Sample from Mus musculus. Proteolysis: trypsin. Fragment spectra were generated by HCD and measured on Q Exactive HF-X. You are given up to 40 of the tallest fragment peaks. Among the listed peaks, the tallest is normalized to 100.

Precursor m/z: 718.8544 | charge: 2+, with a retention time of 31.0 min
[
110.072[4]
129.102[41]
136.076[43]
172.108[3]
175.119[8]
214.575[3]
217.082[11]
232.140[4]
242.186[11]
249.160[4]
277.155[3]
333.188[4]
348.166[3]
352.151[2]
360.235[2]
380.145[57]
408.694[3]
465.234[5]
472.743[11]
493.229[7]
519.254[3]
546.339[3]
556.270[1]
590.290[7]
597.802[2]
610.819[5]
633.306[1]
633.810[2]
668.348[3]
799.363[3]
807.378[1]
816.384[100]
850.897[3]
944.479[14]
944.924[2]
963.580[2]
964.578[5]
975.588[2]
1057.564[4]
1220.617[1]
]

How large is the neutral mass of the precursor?
Subtract 1.00728 from the m/z and multiply the result by 2: 1435.694 Da.

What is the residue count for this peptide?
13 residues.

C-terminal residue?
Arginine (R).

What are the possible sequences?
TDYLKPEAGETGR (0.99)

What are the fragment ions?
136.076 is imm Y | 175.119 is y1 | 217.082 is b2 | 232.140 is y2 | 242.186 is int(LK) | 249.160 is int(YL-CO) | 277.155 is int(YL) | 333.188 is y3 | 352.151 is a3 | 380.145 is b3 | 408.694 is y8++ | 465.234 is a4 | 472.743 is y9++ | 493.229 is b4 | 519.254 is y5 | 590.290 is y6 | 610.819 is y11++ | 799.363 is y8-NH3 | 816.384 is y8 | 944.479 is y9 | 1057.564 is y10 | 1220.617 is y11

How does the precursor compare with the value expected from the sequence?
Referenced to the computed m/z of 718.8544, the error is -0.1 ppm.